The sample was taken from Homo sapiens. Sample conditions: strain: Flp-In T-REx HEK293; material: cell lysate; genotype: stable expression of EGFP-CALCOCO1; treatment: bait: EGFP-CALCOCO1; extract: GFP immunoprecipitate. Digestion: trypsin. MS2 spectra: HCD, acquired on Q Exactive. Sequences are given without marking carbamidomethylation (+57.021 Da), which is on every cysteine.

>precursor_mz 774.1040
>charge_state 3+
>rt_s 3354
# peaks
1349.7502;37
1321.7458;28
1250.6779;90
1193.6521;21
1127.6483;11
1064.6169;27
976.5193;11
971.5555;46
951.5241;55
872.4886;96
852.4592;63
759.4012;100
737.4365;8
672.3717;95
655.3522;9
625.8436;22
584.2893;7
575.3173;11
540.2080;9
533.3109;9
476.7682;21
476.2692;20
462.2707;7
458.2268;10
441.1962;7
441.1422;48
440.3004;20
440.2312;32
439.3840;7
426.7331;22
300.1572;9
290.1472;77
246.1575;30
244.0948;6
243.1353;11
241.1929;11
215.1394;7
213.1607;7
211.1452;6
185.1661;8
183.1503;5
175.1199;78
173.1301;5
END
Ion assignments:
175.1199 → y1
246.1575 → y2
575.3173 → y5
672.3717 → y6
759.4012 → y7
872.4886 → y8
971.5555 → y9
1127.6483 → y11
737.4365 → b6
852.4592 → b7
426.7331 → b7++
951.5241 → b8
476.2692 → b8++
1064.6169 → b9
1193.6521 → b10
1250.6779 → b11
625.8436 → b11++
1349.7502 → b12
241.1929 → a2
1321.7458 → a12
185.1661 → int. VL-CO
213.1607 → int. VL
215.1394 → int. LE-CO
243.1353 → int. LE
244.0948 → int. QD
300.1572 → int. LEG
476.7682 → b8++ M+1
Possible identities:
* (+42.01)-LLSRPQDVLEGVVLSPSLEAR - 0.70